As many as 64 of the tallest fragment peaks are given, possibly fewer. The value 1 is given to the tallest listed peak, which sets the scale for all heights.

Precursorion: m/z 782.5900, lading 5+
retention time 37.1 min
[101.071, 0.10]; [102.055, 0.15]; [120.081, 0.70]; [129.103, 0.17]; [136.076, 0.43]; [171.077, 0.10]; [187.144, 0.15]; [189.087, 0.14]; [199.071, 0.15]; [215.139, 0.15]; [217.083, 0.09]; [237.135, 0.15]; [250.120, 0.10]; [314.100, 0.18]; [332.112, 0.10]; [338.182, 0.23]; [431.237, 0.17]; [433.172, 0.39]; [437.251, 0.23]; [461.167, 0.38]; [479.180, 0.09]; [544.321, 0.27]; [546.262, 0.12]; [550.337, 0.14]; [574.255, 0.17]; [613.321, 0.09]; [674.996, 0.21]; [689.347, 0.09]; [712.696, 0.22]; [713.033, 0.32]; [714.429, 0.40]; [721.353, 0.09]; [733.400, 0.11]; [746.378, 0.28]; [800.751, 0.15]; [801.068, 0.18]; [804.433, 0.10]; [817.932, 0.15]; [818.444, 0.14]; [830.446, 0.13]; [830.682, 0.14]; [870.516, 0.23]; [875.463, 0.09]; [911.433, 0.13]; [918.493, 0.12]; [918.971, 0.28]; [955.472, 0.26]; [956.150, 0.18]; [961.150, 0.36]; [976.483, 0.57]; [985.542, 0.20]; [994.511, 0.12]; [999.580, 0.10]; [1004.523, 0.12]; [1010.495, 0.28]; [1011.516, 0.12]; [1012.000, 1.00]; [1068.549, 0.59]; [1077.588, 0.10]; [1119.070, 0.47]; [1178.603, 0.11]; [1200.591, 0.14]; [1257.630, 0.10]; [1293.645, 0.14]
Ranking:
- ESDFITVHVPAQANYTIADSDFDKMKDGVGIINAAR, probability 99%
Mass error: +2.2 ppm
Share of listed intensity explained: 75%
Bond coverage: 18 of 35
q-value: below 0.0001
From protein: Phosphoglycerate dehydrogenase (Celly_2991, F0RCS6)
Species: Cellulophaga lytica
Precursor neutral mass: 3907.914 Da
What each peak is:
431.237 y4
544.321 y5
714.429 y7
870.516 y9
985.542 y10
817.932 y15^2
875.463 y16^2
918.971 y17^2
976.483 y18^2
1012.000 y19^2
674.996 y19^3
1068.549 y20^2
712.696 y20^3
1119.070 y21^2
746.378 y21^3
1200.591 y22^2
1257.630 y23^2
961.150 y27^3
217.083 b2
332.112 b3
479.180 b4
199.071 b2-18
314.100 b3-18
461.167 b4-18
574.255 b5-18
911.433 b8-18
1010.495 b9-18
1178.603 b11-18
689.347 b13-18^2
102.055 a1
189.087 a2
187.144 int. IT-28
215.139 int. IT
237.135 int. VH
338.182 int. TVH
437.251 int. TVHV
101.071 imm(Q)
120.081 imm(F)
136.076 imm(Y)
713.033 y20^3 isotope

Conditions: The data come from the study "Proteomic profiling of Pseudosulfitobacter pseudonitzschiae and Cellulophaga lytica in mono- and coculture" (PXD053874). The study covers Cellulophaga lytica and Pseudosulfitobacter pseudonitzschiae. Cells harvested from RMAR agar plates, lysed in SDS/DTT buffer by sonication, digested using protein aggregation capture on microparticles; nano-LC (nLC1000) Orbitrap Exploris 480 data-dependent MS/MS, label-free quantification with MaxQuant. Conditions of this sample: material: cells from agar colonies; medium: RMAR agar (1.2% agar). The protein sample was treated with trypsin for digestion. Setup: Orbitrap Exploris 480, HCD.